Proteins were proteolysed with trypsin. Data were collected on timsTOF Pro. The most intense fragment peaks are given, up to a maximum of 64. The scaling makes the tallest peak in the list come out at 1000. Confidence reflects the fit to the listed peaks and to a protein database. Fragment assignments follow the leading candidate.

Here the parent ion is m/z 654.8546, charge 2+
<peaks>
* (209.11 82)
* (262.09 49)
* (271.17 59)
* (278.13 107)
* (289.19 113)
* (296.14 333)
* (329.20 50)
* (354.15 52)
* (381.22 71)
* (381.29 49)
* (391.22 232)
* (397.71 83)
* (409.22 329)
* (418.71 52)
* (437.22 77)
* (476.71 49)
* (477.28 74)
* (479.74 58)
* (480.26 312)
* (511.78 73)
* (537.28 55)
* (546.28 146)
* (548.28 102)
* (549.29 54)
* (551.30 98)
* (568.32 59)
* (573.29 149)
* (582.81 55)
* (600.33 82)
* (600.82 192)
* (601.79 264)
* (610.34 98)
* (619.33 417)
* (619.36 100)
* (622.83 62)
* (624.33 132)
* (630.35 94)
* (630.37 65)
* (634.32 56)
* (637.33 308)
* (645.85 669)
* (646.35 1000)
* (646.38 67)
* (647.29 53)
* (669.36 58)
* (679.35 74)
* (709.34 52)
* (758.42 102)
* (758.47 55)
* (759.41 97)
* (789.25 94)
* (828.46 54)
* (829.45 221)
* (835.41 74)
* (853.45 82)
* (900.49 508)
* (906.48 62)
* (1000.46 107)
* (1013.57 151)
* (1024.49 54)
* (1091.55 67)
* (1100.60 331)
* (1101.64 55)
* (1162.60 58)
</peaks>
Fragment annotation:
- 289.19: y3 +AAK
- 630.35: y7
- 758.42: y8 +Q
- 829.45: y9 +A
- 900.49: y10 +A
- 1013.57: y11 +I
- 1100.60: y12 +S
- 619.33: y13²⁺ +H
- 209.11: b2 +AH
- 296.14: b3 +S
- 409.22: b4 +I
- 480.26: b5 +A
- 551.30: b6 +A
- 679.35: b7 +Q
- 906.48: b10 +GGI
- 1091.55: b12 +NA
- 546.28: b12²⁺
- 1162.60: b13 +A
- 610.34: y13-H2O²⁺
- 278.13: b3-H2O
- 391.22: b4-H2O
- 537.28: b12-H2O²⁺
- 573.29: b13-NH3²⁺
- 381.22: a4
- 645.85: parent-H2O²⁺
- 646.35: parent-NH3²⁺
Sequence: AHSIAAQGGINAAK
Est. probability: 99%
Alternatives: n/a
Calculated monoisotopic mass: 1307.6946 Da | Mass error: +0.0 ppm | Bonds covered: 11 of 13 | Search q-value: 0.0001 | Precursor neutral mass: 1307.695 Da | Order not shown by the fragments: G8-I10